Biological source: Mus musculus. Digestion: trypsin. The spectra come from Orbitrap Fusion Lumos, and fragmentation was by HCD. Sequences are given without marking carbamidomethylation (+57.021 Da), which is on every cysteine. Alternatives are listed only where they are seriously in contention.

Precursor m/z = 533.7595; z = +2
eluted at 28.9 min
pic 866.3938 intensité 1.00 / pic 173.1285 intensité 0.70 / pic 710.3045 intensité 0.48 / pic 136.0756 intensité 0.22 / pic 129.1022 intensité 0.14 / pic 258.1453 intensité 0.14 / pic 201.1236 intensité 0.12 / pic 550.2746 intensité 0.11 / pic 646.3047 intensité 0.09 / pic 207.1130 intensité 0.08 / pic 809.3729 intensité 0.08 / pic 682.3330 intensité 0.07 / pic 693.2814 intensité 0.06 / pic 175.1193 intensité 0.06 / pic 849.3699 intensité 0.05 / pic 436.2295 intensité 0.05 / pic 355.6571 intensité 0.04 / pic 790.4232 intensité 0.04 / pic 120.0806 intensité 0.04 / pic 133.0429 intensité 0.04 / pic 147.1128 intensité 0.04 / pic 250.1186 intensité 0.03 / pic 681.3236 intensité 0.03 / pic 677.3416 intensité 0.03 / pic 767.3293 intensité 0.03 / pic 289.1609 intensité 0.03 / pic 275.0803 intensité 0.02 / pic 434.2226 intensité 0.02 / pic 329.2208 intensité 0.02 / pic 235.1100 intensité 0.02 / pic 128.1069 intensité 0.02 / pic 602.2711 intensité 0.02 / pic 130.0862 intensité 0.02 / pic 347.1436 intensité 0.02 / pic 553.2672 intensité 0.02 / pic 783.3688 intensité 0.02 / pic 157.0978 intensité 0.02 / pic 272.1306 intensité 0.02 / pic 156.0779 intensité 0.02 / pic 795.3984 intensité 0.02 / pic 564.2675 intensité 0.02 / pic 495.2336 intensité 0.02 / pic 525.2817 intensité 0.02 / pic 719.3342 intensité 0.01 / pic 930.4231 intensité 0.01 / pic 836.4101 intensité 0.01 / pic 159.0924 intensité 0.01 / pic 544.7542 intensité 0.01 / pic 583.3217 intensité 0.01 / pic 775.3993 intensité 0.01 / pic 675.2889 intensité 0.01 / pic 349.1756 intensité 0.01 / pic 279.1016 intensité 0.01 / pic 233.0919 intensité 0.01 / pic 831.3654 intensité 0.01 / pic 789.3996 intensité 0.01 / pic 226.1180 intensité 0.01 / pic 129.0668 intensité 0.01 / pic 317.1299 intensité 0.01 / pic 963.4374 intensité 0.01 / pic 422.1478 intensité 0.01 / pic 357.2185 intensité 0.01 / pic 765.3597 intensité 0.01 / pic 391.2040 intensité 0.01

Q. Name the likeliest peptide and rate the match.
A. SIGVCNFNR
Est. probability: 99%

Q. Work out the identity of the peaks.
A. 120.0806 [immonium F]; 129.1022 [int(GV-CO)]; 133.0429 [immonium C(cam)]; 157.0978 [int(GV)]; 173.1285 [a2]; 175.1193 [y1]; 201.1236 [b2]; 258.1453 [b3]; 275.0803 [int(CN)]; 289.1609 [y2]; 317.1299 [int(GVC)]; 347.1436 [y5-NH3^2+]; 355.6571 [y5^2+]; 422.1478 [int(CNF)]; 436.2295 [y3]; 550.2746 [y4]; 693.2814 [y5-NH3]; 710.3045 [y5]; 809.3729 [y6]; 849.3699 [y7-NH3]; 866.3938 [y7]

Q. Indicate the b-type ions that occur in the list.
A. b2 and b3.